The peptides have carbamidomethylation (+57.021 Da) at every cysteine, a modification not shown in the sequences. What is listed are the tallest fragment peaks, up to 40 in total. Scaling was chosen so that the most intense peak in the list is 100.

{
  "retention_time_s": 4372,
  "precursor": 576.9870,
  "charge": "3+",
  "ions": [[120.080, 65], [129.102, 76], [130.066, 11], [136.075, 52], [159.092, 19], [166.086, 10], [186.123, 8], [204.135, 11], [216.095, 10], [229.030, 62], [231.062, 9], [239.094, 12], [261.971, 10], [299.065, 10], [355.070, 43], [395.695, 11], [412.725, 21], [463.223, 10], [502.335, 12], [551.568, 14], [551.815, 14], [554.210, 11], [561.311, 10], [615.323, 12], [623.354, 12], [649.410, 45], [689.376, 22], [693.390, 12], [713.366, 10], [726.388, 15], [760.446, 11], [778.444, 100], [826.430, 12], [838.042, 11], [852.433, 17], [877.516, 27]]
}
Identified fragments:
mz,ion
502.335,y4
649.410,y5
778.444,y6
877.516,y7
129.102,b2^2+
689.376,b6
852.433,b7
760.446,y6-18
186.123,int KG
120.080,imm. F
136.075,imm. Y
Likeliest peptide: KKGNFNYVEFTRIL (0.90)
Precursor error: +1.9 ppm | Matched intensity: 53% | Cleavages seen: 6 of 13 | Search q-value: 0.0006 | Protein: Myosin regulatory light polypeptide 9 (MYL9, P24844) | Protein positions: 150-163 | Neutral mass: 1727.939 Da | Order not shown by the fragments: G3-N6, T11-L14

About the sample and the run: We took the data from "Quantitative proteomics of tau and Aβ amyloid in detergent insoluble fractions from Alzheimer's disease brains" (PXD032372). The sample under study is from Homo sapiens. Sample conditions: material: frontal cortex; clinical group: Alzheimer's disease. Protein cleavage by Lys-N. MS2 spectra: HCD, acquired on Orbitrap Eclipse.